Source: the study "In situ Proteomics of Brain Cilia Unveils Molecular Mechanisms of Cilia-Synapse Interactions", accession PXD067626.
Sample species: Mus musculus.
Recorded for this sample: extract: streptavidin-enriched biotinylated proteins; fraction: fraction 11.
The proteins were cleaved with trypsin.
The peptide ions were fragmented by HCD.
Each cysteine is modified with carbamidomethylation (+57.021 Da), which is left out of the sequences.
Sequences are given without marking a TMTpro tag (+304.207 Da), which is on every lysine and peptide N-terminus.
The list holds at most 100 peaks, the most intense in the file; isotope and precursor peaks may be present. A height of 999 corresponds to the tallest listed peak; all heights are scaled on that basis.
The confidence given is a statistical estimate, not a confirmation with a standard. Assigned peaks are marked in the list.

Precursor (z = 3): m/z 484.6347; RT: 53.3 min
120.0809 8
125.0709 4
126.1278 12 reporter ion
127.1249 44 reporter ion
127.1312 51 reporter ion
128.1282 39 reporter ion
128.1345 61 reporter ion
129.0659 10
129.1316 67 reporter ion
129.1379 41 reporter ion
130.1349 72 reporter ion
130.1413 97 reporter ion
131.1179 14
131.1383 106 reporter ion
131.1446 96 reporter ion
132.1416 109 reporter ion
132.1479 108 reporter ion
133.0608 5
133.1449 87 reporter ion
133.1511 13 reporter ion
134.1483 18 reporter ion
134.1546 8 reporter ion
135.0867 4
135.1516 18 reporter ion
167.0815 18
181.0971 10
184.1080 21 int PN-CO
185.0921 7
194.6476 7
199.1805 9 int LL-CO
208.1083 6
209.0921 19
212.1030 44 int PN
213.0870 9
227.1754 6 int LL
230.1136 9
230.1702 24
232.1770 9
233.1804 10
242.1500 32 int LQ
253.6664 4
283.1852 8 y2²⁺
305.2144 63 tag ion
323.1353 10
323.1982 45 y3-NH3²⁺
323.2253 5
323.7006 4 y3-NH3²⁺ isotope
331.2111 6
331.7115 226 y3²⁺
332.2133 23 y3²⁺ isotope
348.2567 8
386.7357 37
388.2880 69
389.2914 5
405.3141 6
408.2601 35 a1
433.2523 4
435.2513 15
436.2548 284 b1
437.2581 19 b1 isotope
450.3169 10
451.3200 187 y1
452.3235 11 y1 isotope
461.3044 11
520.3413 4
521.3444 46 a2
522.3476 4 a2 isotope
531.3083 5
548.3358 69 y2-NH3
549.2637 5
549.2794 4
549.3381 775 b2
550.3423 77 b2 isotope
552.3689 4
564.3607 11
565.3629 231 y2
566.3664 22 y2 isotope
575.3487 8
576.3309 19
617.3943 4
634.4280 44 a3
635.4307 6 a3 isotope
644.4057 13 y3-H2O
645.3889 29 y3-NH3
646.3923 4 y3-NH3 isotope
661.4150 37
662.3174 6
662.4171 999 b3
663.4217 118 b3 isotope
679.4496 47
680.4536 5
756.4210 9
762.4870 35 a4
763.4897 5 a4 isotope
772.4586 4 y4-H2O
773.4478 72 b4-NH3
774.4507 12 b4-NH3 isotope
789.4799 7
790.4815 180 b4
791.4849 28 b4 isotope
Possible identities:
1. MLLQPNK | 99%
Modified residues: only the fixed ones
Share of listed intensity explained: 90%
Backbone bonds with an ion: 6 of 6
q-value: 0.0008
Protein match: V-type proton ATPase subunit C 1 (Atp6v1c1, Q9Z1G3)
Residues: 319-325
Organism: Mus musculus
Cleavage: one end was not made by the enzyme
Residues whose order the peaks leave open: none